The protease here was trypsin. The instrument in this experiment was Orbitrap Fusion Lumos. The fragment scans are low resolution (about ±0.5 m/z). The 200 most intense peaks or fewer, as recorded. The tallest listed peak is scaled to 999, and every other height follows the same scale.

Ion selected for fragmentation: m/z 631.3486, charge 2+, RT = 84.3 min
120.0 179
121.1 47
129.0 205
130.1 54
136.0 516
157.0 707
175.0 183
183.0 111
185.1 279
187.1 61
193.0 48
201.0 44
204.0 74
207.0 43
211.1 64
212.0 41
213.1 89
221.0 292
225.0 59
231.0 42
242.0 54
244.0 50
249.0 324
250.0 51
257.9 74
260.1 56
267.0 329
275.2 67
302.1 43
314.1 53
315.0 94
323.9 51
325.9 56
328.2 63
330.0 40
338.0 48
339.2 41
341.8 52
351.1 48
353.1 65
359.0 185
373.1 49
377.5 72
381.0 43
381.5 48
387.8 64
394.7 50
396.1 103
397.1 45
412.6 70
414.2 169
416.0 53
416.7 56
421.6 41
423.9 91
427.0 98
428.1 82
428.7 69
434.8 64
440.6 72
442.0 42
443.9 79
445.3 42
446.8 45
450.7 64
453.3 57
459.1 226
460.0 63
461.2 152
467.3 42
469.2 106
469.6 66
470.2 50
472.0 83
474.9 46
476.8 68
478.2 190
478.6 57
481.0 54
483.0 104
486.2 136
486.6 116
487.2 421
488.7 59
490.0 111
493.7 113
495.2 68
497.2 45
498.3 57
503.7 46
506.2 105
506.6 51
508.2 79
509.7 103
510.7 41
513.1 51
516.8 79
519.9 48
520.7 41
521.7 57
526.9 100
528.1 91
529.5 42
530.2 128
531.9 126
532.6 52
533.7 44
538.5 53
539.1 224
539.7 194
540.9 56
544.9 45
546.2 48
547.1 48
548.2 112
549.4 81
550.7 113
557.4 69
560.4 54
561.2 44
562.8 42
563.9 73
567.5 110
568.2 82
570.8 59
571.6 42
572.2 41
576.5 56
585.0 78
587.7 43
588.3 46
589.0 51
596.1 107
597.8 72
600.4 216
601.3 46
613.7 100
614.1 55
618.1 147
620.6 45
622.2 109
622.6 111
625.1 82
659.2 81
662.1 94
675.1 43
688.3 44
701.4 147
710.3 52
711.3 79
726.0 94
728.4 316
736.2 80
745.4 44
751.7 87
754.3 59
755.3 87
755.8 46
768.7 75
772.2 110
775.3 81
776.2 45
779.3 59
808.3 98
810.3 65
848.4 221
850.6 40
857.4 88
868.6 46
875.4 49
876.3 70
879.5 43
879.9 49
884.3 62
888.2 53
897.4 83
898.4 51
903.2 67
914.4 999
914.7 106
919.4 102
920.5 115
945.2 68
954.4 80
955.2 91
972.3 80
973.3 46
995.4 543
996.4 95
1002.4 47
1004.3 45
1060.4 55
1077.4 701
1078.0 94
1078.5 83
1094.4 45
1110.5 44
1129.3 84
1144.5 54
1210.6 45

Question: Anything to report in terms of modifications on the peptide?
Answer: No reportable modification.

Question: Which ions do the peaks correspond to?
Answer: 175.0: y1 +R, 359.0: y3 +AL, 487.2: y4 +Q, 600.4: y5 +I, 728.4: y6 +Q, 857.4: y7 +E, 914.4: y8 +G, 1077.4: y9 +Y, 185.1: b2 +AI, 775.3: b7, 469.2: y4-H2O, 897.4: y8-NH3, 157.0: a2, 506.2: a5, 622.2: p-H2O^2, 136.0: imm(Y), 601.3: y5 M+1, 776.2: b7 M+1, 898.4: y8-NH3 M+1

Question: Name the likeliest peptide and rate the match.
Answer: AIYGEQIQALR
Match confidence: 99%